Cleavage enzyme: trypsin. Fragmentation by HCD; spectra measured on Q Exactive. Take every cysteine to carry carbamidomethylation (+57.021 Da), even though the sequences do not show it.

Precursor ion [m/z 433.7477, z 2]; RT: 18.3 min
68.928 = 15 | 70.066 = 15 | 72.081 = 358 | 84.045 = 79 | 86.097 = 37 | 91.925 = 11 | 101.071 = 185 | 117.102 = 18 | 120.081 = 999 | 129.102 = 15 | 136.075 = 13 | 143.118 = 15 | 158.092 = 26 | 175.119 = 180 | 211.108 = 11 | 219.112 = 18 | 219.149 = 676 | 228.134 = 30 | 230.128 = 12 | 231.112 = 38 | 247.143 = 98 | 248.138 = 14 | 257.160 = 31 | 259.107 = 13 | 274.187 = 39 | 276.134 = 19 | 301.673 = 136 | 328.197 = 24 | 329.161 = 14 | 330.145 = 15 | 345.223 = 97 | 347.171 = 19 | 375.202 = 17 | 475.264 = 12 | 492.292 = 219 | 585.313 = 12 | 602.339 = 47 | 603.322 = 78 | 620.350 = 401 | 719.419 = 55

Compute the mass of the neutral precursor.
865.481 Da, found by subtracting 1.00728 from the m/z and multiplying the difference by 2.

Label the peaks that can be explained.
72.081: imm. V, 84.045: imm. Q-NH3, 101.071: imm. Q, 120.081: imm. F, 158.092: y1-NH3, 175.119: y1, 219.112: int(FA), 219.149: a2, 228.134: int(VQ), 247.143: b2, 248.138: int(QF-CO), 257.160: y2-NH3, 274.187: y2, 276.134: int(QF), 328.197: y3-NH3, 345.223: y3, 347.171: int(QFA), 375.202: b3, 475.264: y4-NH3, 492.292: y4, 603.322: y5-NH3, 620.350: y5, 719.419: y6

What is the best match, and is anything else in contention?
FVQFAVR
Assignment confidence: 99%